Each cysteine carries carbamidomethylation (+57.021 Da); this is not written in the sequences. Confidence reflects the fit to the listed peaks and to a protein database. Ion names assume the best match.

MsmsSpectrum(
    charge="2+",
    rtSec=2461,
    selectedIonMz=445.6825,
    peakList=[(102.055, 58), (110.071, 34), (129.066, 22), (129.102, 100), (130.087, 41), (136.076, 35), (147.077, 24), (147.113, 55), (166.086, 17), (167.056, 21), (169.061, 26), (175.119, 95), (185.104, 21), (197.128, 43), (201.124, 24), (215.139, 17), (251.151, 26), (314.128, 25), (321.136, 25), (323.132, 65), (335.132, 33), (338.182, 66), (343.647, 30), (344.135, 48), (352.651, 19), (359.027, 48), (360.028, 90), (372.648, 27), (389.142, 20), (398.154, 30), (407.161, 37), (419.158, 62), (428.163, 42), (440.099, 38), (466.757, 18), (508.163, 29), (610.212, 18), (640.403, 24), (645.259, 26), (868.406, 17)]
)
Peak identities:
136.076: Imm-Y
175.119: y1+
338.182: y2+
440.099: b4+
Possible peptides:
1. EGNDLYR, carrying an aluminium ion in place of three protons (+23.958 Da) at an undetermined site: strong, 90%
Taxon: Saccharomyces cerevisiae

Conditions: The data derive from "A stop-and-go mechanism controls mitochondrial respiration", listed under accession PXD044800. Sample origin: Saccharomyces cerevisiae. The sample: material: mitochondria. Digestion of the proteins employed trypsin. The spectra were recorded on Orbitrap Exploris 480.